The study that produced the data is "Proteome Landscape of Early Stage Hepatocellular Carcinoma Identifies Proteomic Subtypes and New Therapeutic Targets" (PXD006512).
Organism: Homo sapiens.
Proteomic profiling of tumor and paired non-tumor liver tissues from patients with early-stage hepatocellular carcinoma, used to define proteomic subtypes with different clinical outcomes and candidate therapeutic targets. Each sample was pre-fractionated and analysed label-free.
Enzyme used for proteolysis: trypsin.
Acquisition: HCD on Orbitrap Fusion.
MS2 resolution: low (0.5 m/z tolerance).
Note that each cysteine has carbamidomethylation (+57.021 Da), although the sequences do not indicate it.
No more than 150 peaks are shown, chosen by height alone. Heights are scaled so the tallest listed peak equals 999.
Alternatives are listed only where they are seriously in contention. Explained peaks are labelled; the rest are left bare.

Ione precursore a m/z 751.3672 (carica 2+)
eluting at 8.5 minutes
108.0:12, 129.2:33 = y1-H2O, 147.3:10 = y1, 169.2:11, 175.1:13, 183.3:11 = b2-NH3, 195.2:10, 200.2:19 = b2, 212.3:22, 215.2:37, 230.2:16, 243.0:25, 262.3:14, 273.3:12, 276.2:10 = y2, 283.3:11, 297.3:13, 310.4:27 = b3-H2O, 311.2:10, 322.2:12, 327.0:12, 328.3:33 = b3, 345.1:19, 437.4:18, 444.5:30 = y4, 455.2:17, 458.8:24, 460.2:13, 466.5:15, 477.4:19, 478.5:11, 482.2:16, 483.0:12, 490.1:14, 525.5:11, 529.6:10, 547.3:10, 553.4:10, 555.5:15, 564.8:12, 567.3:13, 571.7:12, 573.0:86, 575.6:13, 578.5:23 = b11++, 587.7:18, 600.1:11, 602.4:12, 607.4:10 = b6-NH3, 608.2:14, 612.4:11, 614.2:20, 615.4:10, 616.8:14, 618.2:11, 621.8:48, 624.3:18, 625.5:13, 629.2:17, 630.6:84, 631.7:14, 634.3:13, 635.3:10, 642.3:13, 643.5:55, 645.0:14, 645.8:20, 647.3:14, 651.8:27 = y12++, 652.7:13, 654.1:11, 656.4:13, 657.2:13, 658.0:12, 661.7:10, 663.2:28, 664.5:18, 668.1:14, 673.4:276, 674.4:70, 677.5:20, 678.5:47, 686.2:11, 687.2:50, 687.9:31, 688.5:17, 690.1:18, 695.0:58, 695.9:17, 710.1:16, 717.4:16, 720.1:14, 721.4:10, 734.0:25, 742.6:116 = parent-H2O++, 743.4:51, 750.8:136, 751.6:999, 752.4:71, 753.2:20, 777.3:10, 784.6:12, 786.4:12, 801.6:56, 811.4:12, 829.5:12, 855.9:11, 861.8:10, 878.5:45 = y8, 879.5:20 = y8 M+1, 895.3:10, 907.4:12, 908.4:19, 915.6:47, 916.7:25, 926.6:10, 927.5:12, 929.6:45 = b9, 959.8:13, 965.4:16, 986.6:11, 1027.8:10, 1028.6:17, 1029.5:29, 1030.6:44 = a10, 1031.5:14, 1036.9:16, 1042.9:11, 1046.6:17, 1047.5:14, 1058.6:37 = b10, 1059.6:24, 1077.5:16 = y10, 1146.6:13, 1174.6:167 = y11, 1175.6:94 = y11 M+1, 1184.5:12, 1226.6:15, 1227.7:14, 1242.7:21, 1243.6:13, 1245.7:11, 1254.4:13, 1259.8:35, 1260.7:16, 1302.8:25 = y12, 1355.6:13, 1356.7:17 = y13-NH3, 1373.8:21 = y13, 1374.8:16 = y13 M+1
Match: KAQPAQPADEPAEK with a sodium ion in place of a proton (+21.982 Da); the site is not settled [0.90]
From protein: Proteasome subunit alpha type-1 (PSMA1, P25786); Species: Homo sapiens; Observed mass: 1500.720 Da